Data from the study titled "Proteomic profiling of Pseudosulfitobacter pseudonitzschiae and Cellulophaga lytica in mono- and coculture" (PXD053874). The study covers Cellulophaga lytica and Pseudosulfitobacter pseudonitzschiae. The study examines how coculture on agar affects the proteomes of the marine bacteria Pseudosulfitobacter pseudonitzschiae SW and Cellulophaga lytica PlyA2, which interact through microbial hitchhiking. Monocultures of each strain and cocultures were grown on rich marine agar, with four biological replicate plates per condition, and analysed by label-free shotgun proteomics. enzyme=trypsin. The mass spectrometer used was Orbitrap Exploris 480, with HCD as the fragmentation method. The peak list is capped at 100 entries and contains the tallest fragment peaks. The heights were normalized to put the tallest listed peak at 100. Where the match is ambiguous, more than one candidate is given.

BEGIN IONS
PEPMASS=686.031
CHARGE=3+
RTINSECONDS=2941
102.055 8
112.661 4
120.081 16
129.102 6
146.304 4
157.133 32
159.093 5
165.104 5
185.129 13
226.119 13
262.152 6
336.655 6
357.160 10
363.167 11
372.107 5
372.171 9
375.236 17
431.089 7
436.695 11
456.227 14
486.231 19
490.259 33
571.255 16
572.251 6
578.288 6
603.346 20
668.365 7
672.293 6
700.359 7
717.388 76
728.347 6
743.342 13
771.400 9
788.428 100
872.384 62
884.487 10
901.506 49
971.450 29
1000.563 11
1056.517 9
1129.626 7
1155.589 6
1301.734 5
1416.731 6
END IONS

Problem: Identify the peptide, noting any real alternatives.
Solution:
* AIPQMVDTAEVLANLDLSR 99%

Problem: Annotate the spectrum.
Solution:
- 102.055: imm(E)
- 157.133: a2
- 185.129: b2
- 226.119: internal PQ
- 262.152: y2
- 357.160: internal PQM
- 375.236: y3
- 456.227: internal PQMV
- 490.259: y4
- 571.255: internal PQMVD
- 603.346: y5
- 700.359: y6-NH3
- 717.388: y6
- 771.400: y7-NH3
- 788.428: y7
- 884.487: y8-NH3
- 901.506: y8
- 1000.563: y9
- 1056.517: b10
- 1129.626: y10
- 1155.589: b11
- 1416.731: y13

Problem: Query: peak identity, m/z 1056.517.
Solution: m/z 1056.517 is assigned as b10, that is, the first 10 residues (AIPQMVDTAE), charge 1+.

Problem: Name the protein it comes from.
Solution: Hydroxymethylglutaryl-CoA lyase (Celly_0121, F0RFZ6, Cellulophaga lytica), residues 52 to 70.